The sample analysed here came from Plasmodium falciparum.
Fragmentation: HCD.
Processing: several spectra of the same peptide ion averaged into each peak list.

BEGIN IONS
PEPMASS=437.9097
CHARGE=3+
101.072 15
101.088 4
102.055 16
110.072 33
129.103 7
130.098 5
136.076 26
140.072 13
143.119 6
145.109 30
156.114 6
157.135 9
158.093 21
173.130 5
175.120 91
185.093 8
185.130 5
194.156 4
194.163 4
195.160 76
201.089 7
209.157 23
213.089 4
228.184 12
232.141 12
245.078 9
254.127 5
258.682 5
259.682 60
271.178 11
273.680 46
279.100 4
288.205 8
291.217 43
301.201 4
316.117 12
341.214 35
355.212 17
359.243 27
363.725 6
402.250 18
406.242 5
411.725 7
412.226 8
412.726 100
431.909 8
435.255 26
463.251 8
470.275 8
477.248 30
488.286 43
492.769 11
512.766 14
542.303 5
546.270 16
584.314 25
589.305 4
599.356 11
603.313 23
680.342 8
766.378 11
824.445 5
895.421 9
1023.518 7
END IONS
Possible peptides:
#1 (+144.10)-K(+144.10)EYDEAIR, probability 99%
Calculated mass: 1310.7074 Da
Explained intensity: 53%
Cleavages seen: 7 of 7
Protein's organism: Plasmodium falciparum
Order not shown by the fragments: none
Fragment matches: 412.726 is b4^2+, 175.120 is y1, 273.680 is b2^2+, 488.286 is y4, 477.248 is b5^2+, 145.109 is tag ion, 359.243 is y3, 136.076 is Y immonium, 603.313 is y5, 209.157 is b1^2+, 158.093 is y1-NH3, 355.212 is b3^2+, 102.055 is E immonium, 512.766 is b6^2+, 316.117 is int(DEA), 766.378 is y6, 271.178 is y2-NH3, 895.421 is y7, 245.078 is int(DE), 157.135 is int(AI-CO), 431.909 is parent-H2O^3+, 288.205 is y2, 470.275 is y4-H2O, 201.089 is int(EA), 824.445 is b4, 185.130 is int(AI), 279.100 is int(YD)